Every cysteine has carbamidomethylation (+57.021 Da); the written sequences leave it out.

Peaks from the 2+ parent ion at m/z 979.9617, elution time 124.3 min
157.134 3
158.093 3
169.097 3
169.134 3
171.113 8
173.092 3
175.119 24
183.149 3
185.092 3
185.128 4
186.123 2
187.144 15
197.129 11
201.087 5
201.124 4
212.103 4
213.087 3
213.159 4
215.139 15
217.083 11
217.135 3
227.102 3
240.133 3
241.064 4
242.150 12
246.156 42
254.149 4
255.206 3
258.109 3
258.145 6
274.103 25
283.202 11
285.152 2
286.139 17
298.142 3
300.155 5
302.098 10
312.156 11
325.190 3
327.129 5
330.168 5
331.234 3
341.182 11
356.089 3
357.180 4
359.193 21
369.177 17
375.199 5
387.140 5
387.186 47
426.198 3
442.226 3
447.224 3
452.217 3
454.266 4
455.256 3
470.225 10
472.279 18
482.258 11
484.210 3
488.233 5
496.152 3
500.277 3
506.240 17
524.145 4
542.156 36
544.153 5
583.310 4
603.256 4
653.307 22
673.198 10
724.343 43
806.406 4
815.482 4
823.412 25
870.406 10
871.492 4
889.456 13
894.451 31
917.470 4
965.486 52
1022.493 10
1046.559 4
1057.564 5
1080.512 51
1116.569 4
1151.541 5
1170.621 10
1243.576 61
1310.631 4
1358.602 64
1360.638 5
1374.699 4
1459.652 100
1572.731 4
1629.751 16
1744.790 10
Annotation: 158.093 y1-NH3, 171.113 internal GL, 173.092 internal EA-CO, 175.119 y1, 187.144 a2, 197.129 b2-H2O, 201.087 internal EA, 215.139 b2, 217.083 internal TD, 242.150 internal AAV, 246.156 y2, 258.109 internal DAA, 274.103 internal TDG, 286.139 internal DGL, 312.156 b3-H2O, 330.168 b3, 359.193 a4, 369.177 b4-H2O, 375.199 y3, 387.186 b4, 472.279 a5, 482.258 b5-H2O, 488.233 y4-H2O, 500.277 b5, 506.240 y4, 583.310 b6-H2O, 653.307 y5, 724.343 y6, 823.412 y7, 894.451 y8, 965.486 y9, 1080.512 y10, 1243.576 y11, 1358.602 y12, 1459.652 y13, 1572.731 y14, 1629.751 y15, 1744.790 y16
Sequence: ITDGLTDYDAAVAFMEAR
Match probability: 0.99
Modified residues: none
Formula: C85H131N21O30S
Monoisotopic mass: 1957.9091 Da
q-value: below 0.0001
From protein: Octanoyltransferase (lipB, Q5LTM4)
Location: 5-22
Measured neutral mass: 1957.909 Da
Residues whose order the peaks leave open: I1-T2

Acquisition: Species in the dataset: Alteromonas macleodii and Ruegeria pomeroyi DSS-3. The sample: strain: DSS-3; material: cells; medium: acetate. The digestion used trypsin. Acquired on Orbitrap Fusion.